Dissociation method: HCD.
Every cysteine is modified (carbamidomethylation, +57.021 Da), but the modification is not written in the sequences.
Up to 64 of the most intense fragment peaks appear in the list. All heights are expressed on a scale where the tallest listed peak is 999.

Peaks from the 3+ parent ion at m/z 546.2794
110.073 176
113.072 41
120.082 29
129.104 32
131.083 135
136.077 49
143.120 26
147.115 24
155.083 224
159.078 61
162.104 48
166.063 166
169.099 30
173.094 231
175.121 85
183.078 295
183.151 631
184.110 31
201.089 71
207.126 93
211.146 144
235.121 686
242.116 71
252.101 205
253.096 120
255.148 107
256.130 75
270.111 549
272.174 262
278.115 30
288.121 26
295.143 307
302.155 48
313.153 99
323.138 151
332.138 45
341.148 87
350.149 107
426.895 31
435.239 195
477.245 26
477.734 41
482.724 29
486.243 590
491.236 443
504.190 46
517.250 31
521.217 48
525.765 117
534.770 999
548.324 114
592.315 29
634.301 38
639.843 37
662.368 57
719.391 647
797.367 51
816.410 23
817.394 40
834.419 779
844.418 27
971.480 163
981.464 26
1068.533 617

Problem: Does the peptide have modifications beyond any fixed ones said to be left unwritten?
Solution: No reportable modification.

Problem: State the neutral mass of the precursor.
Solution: That works out to 1635.816 Da: (m/z − 1.00728) × 3.

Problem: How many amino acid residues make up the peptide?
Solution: It has 15 residues.

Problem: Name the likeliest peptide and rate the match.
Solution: EASAPIPHDGNLYPR (confidence 99%)

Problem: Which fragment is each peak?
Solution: immonium H = 110.07, int. AS-CO = 131.08, immonium Y = 136.08, int. AS = 159.08, int. AP = 169.10, a2 = 173.09, y1 = 175.12, b2-H2O = 183.08, int. PI-CO = 183.15, b2 = 201.09, int. PH-CO = 207.13, int. PI = 211.15, int. PH = 235.12, int. HD = 253.10, y2-NH3 = 255.15, int. SAP = 256.13, b3-H2O = 270.11, y2 = 272.17, b3 = 288.12, b4-H2O = 341.15, int. PHD = 350.15, y3 = 435.24, y8-NH3++ = 477.73, y8++ = 486.24, int. PHDGN = 521.22, y9-H2O++ = 525.77, y9++ = 534.77, y4 = 548.32, int. PHDGNL = 634.30, y11++ = 639.84, y5 = 662.37, y6 = 719.39, y7-H2O = 816.41, y7-NH3 = 817.39, y7 = 834.42, y8 = 971.48, y9 = 1068.53

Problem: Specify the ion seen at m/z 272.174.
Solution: m/z 272.174 represents y2, namely the last 2 residues (PR), charge 1+.

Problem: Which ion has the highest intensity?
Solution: Ion y9++ is the peak at m/z 534.770: the last 9 residues (PHDGNLYPR), charge 2+.

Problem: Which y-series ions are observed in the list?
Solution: y1, y2, y3, y4, y5, y6, y7, y8, y9 and y11.

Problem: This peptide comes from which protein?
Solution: Syntenin-1 (SDCBP, O00560), residues 34 to 48.